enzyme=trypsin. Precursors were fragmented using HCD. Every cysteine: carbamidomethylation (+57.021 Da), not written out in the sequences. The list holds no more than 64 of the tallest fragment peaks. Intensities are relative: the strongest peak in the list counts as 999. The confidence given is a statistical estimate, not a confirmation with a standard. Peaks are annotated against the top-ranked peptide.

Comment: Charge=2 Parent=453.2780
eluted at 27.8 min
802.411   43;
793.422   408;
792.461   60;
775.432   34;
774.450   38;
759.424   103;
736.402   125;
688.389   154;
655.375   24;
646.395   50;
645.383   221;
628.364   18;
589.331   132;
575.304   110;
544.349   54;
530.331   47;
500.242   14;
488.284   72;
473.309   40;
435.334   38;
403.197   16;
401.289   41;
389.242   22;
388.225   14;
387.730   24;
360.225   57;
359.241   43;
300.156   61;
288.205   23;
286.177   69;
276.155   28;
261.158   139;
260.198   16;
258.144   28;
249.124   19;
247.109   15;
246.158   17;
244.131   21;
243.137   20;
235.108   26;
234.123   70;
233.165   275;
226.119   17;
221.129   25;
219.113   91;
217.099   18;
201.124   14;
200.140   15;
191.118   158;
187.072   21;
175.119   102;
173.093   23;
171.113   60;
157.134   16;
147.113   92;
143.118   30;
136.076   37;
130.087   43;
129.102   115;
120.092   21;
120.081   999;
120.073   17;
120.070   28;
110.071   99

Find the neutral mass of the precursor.
Neutral mass = 2 × (m/z − 1.00728) = 904.541 Da.

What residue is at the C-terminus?
It is lysine (K).

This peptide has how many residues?
8 amino acid residues.

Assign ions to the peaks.
147.11 -> y1 +K; 360.23 -> y3 +VN; 473.31 -> y4 +L; 544.35 -> y5 +A; 792.46 -> y7 +FT; 261.16 -> b2 +LF; 129.10 -> y1-H2O; 130.09 -> y1-NH3; 244.13 -> y2-NH3; 628.36 -> y6-NH3; 774.45 -> y7-H2O; 775.43 -> y7-NH3; 387.73 -> y7-H2O 2+; 388.23 -> y7-NH3 2+; 233.17 -> a2; 173.09 -> internal TA; 221.13 -> internal FT-CO; 249.12 -> internal FT; 286.18 -> internal TAL; 120.08 -> imm(F)

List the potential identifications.
LFTALVNK
Conf.: high, 99%
Another precursor seems to contribute: IGFTELAR, charge 2, m/z 453.76; its peaks: 171.11 -> b2; 175.12 -> y1; 246.16 -> y2; 359.24 -> y3; 488.28 -> y4; 589.33 -> y5; 736.40 -> y6; 793.42 -> y7